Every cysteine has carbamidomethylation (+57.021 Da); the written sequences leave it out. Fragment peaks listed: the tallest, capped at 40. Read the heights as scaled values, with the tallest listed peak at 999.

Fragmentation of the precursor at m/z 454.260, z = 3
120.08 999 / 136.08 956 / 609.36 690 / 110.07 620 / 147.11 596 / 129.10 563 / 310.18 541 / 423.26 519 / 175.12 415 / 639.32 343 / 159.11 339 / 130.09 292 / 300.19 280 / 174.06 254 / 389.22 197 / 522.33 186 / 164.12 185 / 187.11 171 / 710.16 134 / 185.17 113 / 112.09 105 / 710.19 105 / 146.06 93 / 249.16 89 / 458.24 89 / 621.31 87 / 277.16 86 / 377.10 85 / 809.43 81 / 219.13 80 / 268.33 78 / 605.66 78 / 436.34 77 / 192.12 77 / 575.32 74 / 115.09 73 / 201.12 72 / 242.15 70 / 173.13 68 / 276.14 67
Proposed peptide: M(ox)KLYSLSVLYK - 0.99
Elemental formula: C64H105N13O17S
Theoretical neutral mass: 1359.7472 Da
Bond coverage: 8 of 10
Measured neutral mass: 1359.758 Da
Order not fixed by the main ion series: M1-K2, Y4-S5
Peak annotations:
Imm-Y: 136.08
y5: 609.36
y1: 147.11
y1-H2O: 129.10
y2: 310.18
y3: 423.26
b5: 639.32
internal SV-CO: 159.11
y1-NH3: 130.09
internal LSV: 300.19
b3: 389.22
y4: 522.33
internal SV: 187.11
internal LY-CO: 249.16
b5-H2O: 621.31
internal LY: 277.16
b5-CH4SO: 575.32
internal SL: 201.12
internal SL-CO: 173.13
b2: 276.14

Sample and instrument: Sampled organism(s): Homo sapiens. Conditions of this sample: strain: HEK293; material: cells; fraction: 14. The enzyme used for digestion was trypsin. Fragmentation by HCD.